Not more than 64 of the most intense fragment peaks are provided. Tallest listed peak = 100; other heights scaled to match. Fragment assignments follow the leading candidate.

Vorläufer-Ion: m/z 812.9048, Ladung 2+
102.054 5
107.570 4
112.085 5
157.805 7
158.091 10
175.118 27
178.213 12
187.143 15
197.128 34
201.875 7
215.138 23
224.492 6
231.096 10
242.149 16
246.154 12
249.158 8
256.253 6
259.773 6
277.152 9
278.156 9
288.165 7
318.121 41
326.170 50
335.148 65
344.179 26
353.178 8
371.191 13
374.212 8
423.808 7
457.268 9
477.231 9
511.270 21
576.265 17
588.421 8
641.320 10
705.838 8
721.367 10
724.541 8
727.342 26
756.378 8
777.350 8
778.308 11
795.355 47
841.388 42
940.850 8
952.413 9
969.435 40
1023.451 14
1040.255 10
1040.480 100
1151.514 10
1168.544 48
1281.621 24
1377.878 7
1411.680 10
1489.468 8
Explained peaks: 1040.48 is y9; 326.17 is b3-H2O; 1168.54 is y10; 841.39 is y7; 969.44 is y8; 197.13 is b2-H2O; 175.12 is y1; 727.34 is y6; 344.18 is b3; 1281.62 is y11; 215.14 is b2; 511.27 is y4; 576.27 is y10-NH3++; 242.15 is int(LQ); 187.14 is a2; 1023.45 is y9-NH3; 371.19 is int(ELQ); 246.15 is y2; 158.09 is y1-NH3; 231.10 is int(TE); 1151.51 is y10-NH3; 641.32 is y11++; 952.41 is y8-NH3; 457.27 is b4; 705.84 is y12++; 374.21 is y3; 353.18 is int(ELQ-H2O); 102.05 is imm E; 112.09 is imm R-NH3
Best hit: ITELQAQNSEHQAR, confident
Mods: none
Molecular formula: C66H109N23O25
Precursor mass error: -0.9 ppm
Matched intensity: 65%
Cleavages seen: 11 of 13
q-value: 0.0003
Order not shown by the fragments: I1-T2, S9-E10

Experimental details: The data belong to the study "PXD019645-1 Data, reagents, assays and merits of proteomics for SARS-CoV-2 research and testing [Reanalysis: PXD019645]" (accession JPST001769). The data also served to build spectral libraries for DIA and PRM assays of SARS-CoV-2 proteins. Peptides were produced with trypsin as the protease. Which instrument? Orbitrap Fusion Lumos.